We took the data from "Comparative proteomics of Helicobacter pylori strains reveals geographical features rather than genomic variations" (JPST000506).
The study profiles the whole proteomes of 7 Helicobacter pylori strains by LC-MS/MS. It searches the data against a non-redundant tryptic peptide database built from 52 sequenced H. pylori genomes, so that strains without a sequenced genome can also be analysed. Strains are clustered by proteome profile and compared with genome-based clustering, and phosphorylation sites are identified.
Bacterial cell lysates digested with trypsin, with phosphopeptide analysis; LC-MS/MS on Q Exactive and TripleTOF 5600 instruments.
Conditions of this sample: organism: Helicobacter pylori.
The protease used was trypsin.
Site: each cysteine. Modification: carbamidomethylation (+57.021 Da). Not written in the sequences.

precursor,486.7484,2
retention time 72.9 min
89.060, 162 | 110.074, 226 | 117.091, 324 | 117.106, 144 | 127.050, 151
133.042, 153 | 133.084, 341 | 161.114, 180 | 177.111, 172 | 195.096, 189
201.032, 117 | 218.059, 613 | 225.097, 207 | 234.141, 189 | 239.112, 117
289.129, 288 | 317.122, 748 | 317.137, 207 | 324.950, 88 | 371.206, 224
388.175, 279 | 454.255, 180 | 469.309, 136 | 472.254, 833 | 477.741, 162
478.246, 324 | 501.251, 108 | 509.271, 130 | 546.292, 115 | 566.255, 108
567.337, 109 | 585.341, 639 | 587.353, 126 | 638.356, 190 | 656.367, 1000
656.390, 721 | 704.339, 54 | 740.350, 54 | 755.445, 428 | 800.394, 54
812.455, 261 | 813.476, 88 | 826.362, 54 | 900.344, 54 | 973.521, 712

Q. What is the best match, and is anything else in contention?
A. CGVAITHSK
Estimated confidence: 0.99

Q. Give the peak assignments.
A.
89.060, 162 [?] | 110.074, 226 [H immonium] | 117.091, 324 [?] | 117.106, 144 [?] | 127.050, 151 [?]
133.042, 153 [a1] | 133.084, 341 [?] | 161.114, 180 [?] | 177.111, 172 [?] | 195.096, 189 [?]
201.032, 117 [?] | 218.059, 613 [b2] | 225.097, 207 [internal HS] | 234.141, 189 [y2] | 239.112, 117 [internal TH]
289.129, 288 [a3] | 317.122, 748 [b3] | 317.137, 207 [?] | 324.950, 88 [?] | 371.206, 224 [y3]
388.175, 279 [b4] | 454.255, 180 [y4-H2O] | 469.309, 136 [?] | 472.254, 833 [y4] | 477.741, 162 [parent-H2O++]
478.246, 324 [parent-NH3++] | 501.251, 108 [b5] | 509.271, 130 [?] | 546.292, 115 [?] | 566.255, 108 [?]
567.337, 109 [y5-H2O] | 585.341, 639 [y5] | 587.353, 126 [?] | 638.356, 190 [y6-H2O] | 656.367, 1000 [y6]
656.390, 721 [?] | 704.339, 54 [?] | 740.350, 54 [?] | 755.445, 428 [y7] | 800.394, 54 [?]
812.455, 261 [y8] | 813.476, 88 [?] | 826.362, 54 [b8] | 900.344, 54 [?] | 973.521, 712 [?]

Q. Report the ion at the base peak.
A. Peak at m/z 656.367, assigned y6: the last 6 residues (AITHSK), charge 1+.

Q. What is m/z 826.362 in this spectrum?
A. The ion b8 accounts for m/z 826.362: the first 8 residues (CGVAITHS), charge 1+.

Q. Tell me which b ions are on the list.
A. b2, b3, b4, b5 and b8.

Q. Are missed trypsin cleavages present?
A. It has none.